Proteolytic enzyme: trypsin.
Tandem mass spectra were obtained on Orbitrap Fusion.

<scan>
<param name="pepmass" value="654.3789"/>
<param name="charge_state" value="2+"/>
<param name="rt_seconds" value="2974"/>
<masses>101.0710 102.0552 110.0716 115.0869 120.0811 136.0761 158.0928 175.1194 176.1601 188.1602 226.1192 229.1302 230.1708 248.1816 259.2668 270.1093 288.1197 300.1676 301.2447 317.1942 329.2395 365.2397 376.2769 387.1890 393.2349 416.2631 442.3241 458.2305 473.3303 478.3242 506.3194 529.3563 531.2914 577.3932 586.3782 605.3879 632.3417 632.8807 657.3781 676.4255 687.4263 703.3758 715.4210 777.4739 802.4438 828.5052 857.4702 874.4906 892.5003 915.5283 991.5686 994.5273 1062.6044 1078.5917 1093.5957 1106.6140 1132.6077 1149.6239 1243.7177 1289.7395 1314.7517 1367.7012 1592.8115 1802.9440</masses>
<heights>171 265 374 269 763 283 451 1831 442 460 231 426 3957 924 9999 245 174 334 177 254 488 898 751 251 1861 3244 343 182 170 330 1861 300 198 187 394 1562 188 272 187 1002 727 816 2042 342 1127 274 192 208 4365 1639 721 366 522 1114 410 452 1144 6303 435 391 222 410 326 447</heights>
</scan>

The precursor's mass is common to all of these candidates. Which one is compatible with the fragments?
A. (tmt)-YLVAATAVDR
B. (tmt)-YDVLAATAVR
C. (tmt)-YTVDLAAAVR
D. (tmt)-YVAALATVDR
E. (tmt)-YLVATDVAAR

Answer E: (tmt)-YLVATDVAAR. Matched b and y ions by option: 9 for A, 3 for B, 6 for C, 3 for D and 16 for E.

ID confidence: high, 99%
Fragment assignments: 175.1194 -> y1, 317.1942 -> y3, 416.2631 -> y4, 531.2914 -> y5, 632.3417 -> y6, 703.3758 -> y7, 802.4438 -> y8, 915.5283 -> y9, 393.2349 -> b1, 506.3194 -> b2, 605.3879 -> b3, 676.4255 -> b4, 777.4739 -> b5, 892.5003 -> b6, 991.5686 -> b7, 1062.6044 -> b8, 158.0928 -> y1-NH3, 229.1302 -> y2-NH3, 300.1676 -> y3-NH3, 874.4906 -> b6-H2O, 365.2397 -> a1, 478.3242 -> a2, 577.3932 -> a3, 270.1093 -> internal-ATD-H2O, 288.1197 -> internal-ATD, 387.1890 -> internal-VATD, 136.0761 -> imm. Y, 230.1708 -> whole tag